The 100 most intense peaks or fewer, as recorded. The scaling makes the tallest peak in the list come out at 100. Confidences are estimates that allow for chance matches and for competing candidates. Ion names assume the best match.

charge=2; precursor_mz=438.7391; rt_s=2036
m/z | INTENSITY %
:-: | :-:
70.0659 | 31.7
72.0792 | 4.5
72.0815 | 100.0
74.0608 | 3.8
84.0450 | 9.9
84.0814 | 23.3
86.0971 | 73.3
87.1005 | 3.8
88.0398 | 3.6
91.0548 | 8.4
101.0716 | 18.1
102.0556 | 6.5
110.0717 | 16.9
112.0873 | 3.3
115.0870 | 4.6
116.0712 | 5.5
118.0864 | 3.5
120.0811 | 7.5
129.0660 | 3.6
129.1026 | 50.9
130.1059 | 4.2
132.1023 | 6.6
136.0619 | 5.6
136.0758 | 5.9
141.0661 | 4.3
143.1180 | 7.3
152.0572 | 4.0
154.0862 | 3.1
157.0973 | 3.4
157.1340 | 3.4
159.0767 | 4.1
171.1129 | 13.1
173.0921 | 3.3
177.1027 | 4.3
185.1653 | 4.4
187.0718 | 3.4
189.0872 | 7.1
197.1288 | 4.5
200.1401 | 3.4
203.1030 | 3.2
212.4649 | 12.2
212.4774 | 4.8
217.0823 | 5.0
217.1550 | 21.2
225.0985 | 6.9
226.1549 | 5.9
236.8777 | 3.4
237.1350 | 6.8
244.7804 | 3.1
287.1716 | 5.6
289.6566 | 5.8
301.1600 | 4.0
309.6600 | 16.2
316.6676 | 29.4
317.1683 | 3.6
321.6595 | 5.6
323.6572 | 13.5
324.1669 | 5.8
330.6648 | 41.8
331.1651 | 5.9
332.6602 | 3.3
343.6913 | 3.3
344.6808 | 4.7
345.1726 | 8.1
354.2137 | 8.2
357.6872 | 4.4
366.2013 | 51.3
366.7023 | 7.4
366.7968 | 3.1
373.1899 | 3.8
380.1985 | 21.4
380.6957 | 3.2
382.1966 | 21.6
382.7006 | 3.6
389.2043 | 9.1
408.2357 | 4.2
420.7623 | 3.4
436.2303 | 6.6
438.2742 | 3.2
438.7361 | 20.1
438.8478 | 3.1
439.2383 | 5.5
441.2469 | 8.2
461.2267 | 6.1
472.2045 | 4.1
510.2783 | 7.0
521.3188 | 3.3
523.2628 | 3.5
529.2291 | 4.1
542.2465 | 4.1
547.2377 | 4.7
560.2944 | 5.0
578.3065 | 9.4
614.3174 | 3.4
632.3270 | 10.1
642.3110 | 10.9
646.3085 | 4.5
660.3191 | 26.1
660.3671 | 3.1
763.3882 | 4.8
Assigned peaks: 118.0864 (y1 +V); 217.1550 (y2 +V); 354.2137 (y3 +H); 441.2469 (y4 +S); 578.3065 (y5 +H); 289.6566 (y5++); 763.3882 (y7 +GQ); 382.1966 (y7++); 171.1129 (b2 +LG); 436.2303 (b4 +QH); 523.2628 (b5 +S); 660.3191 (b6 +H); 330.6648 (b6++); 380.1985 (b7++ +V); 560.2944 (y5-H2O); 344.6808 (y6-H2O++); 345.1726 (y6-NH3++); 373.1899 (y7-H2O++); 642.3110 (b6-H2O); 321.6595 (b6-H2O++); 143.1180 (a2); 408.2357 (a4); 632.3270 (a6); 438.7361 (prec++); 225.0985 (internal HS); 237.1350 (internal HV); 324.1669 (internal SHV); 461.2267 (internal HSHV); 72.0815 (imm V); 84.0450 (imm Q-NH3); 86.0971 (imm L/I); 101.0716 (imm Q); 110.0717 (imm H); 87.1005 (imm L/I 13C); 331.1651 (b6++ 13C); 382.7006 (y7++ 13C); 439.2383 (prec++ 13C)
Top hit: LGQHSHVV
Assignment confidence: 99%
PTMs: none
Formula: C38H61N13O11
Calculated mass: 875.4613 Da
Mass error: +2.6 ppm
Protein match: Wee1-like protein kinase (WEE1, P30291)
Residues: 353-360
Protein's organism: Homo sapiens
Observed mass: 875.464 Da
Residues whose order the peaks leave open: none

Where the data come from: Source species: Homo sapiens. Conditions of this sample: strain: HAP1; material: cultured cells; extract: HLA class I immunopeptides (W6/32 immunoprecipitation). The experiment did not involve protease digestion of the sample. Note that the data were acquired on Q Exactive HF with HCD fragmentation.